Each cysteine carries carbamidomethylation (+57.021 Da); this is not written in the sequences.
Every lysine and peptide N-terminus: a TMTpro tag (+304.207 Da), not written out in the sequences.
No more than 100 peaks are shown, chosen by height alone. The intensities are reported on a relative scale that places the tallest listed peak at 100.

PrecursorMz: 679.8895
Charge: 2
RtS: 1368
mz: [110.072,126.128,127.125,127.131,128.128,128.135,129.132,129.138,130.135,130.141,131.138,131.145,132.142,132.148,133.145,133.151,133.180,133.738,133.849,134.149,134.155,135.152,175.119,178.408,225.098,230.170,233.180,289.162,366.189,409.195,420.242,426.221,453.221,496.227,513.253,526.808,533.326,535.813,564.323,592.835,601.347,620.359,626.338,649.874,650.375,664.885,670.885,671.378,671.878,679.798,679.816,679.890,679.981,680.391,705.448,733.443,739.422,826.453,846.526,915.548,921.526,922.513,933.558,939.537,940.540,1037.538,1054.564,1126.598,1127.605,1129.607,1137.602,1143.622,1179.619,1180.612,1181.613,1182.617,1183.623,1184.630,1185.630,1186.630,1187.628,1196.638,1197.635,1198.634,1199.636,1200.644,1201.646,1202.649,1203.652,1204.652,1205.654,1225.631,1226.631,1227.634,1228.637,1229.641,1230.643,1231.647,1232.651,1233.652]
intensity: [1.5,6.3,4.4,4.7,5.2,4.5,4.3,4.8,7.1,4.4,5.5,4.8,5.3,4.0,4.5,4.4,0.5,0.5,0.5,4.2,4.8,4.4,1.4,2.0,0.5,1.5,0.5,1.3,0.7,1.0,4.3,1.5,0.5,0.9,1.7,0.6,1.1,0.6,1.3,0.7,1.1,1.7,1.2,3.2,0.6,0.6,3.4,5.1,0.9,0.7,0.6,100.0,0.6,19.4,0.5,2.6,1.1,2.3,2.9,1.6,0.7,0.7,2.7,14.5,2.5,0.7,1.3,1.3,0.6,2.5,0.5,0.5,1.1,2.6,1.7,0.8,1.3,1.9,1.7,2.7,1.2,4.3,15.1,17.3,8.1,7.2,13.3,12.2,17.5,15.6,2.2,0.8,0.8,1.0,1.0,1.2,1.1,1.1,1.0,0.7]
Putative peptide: DLSLLSHGGR (99%)
Modified residues: only the fixed ones; Monoisotopic mass: 1357.7639 Da; Precursor error: +0.4 ppm; Intensity explained: 63%; Bond coverage: 9 of 9; Source protein: Quinone oxidoreductase (CRYZ, Q08257); Neutral mass: 1357.764 Da
Peak assignments:
- precursor++, 679.890
- precursor++ isotope, 680.391
- y9, 939.537
- reporter ion, 130.135
- reporter ion, 126.128
- reporter ion, 131.138
- reporter ion, 132.142
- reporter ion, 128.128
- precursor-NH3++, 671.378
- reporter ion, 134.155
- reporter ion, 129.138
- reporter ion, 131.145
- reporter ion, 127.131
- reporter ion, 133.145
- reporter ion, 128.135
- reporter ion, 130.141
- reporter ion, 127.125
- reporter ion, 133.151
- reporter ion, 135.152
- reporter ion, 129.132
- b1, 420.242
- reporter ion, 134.149
- reporter ion, 132.148
- precursor-H2O++, 670.885
- b5, 846.526
- b6, 933.558
- b4, 733.443
- y9 isotope, 940.540
- y8, 826.453
- y5, 513.253
- b3, 620.359
- b6-H2O, 915.548
- imm H, 110.072
- y4, 426.221
- y1, 175.119
- y3, 289.162
- b8++, 564.323
- y6, 626.338
- y7, 739.422
- b2, 533.326
- y4-NH3, 409.195
- precursor-NH3++ isotope, 671.878
- y5-NH3, 496.227
- b9++, 592.835
- y9-H2O, 921.526
- y9-NH3, 922.513
- b7-H2O++, 526.808
- b7++, 535.813
- a4, 705.448

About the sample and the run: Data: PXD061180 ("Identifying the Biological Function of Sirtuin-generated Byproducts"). The material is from Homo sapiens. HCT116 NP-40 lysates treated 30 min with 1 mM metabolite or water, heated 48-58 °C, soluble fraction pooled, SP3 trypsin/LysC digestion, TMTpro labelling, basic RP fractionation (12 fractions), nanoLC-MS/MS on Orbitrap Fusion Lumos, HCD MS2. Conditions of this sample: strain: HCT116; material: cell lysate; extract: soluble fraction after 48-58 °C heat gradient; multiplexed treatments: water control, O-acetyl-ADP-ribose, ADP-ribose, nicotinamide, NAD, AMP (1 mM each). The proteins underwent trypsin digestion. Precursors were fragmented using HCD; instrument: Orbitrap Fusion Lumos.